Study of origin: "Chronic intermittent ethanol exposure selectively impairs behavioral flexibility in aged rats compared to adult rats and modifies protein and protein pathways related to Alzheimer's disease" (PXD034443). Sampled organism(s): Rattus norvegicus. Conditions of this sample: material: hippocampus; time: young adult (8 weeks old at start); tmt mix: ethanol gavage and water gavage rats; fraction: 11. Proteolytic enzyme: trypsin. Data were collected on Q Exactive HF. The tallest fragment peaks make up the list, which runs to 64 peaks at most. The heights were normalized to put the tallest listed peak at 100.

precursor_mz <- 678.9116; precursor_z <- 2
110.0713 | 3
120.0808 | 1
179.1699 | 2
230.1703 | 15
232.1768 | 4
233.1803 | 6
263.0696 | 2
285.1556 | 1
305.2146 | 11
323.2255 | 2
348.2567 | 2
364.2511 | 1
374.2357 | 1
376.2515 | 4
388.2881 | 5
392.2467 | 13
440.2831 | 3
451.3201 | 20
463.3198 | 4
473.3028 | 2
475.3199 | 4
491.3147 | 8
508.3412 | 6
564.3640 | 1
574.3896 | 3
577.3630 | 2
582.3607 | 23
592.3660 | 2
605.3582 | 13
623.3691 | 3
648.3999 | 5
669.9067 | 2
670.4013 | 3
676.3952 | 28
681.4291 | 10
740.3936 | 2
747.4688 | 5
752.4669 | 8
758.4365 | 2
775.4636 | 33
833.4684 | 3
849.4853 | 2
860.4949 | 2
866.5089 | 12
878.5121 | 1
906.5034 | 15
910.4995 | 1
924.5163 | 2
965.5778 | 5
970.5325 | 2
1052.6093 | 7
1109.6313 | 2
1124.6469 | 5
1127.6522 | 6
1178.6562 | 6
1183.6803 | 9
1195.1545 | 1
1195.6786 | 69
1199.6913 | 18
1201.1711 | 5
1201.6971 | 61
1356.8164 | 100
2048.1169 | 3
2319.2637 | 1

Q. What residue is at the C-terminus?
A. K, lysine.

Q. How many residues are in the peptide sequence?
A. A total of 7 residues.

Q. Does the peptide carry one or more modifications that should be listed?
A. Yes, modified as follows: a TMTpro tag on the N-terminus and a TMTpro tag on K7.

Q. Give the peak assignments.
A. 285.1556 internal-VNA | 305.2146 tag ion | 364.2511 a1 | 392.2467 b1 | 451.3201 y1 | 463.3198 a2 | 473.3028 b2-18 | 491.3147 b2 | 577.3630 a3 | 582.3607 y2 | 605.3582 b3 | 648.3999 a4 | 669.9067 parent-18^2 | 670.4013 parent-17^2 | 676.3952 b4 | 681.4291 y3 | 747.4688 a5 | 752.4669 y4 | 758.4365 b5-17 | 775.4636 b5 | 849.4853 y5-17 | 866.5089 y5 | 878.5121 a6 | 906.5034 b6 | 965.5778 y6 | 1356.8164 parent

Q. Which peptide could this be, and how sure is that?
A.
1. [TMTpro]-SVNAVMK[TMTpro] (99%)

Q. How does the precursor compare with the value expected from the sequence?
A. -0.4 ppm, based on a calculated m/z of 678.9119.

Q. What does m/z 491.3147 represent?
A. Ion: b2. m/z: 491.3147. Corresponds to the first 2 residues (SV), charge 1+.

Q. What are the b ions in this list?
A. b1, b2, b3, b4, b5 and b6.